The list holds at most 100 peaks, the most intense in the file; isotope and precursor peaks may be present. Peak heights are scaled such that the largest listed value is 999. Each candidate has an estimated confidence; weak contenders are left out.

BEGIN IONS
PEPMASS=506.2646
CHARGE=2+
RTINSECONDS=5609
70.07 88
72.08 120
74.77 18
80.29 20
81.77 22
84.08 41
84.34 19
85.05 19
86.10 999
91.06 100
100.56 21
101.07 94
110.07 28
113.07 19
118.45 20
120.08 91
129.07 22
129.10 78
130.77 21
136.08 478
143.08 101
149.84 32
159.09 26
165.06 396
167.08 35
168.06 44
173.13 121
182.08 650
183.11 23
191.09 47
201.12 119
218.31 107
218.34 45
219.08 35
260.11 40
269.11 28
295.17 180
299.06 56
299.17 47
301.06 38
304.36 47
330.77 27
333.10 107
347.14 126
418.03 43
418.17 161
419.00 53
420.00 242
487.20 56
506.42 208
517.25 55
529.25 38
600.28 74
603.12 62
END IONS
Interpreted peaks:
182.08  y1
295.17  y2
219.08  b2
347.14  b3
418.17  b4
517.25  b5
191.09  a2
173.13  internal-LS-CO
183.11  internal-LS-H2O
201.12  internal-LS
260.11  internal-MQ
299.17  internal-QAV
72.08  imm V
86.10  imm L/I
101.07  imm Q
136.08  imm Y
Best hit: SMQAVLSLY
How sure: firm
Chemical formula: C45H74N10O14S; Intensity explained: 57%; Stretches of unproven order: S1-M2, L6-S7

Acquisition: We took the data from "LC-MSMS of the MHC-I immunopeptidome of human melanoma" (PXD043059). Sample origin: Homo sapiens. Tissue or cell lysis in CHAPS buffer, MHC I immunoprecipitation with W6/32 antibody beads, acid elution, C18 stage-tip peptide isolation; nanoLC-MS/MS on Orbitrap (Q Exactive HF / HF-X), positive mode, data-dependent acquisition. Recorded for this sample: extract: MHC class I immunoprecipitated peptides. Digestion protocol: none (no protease).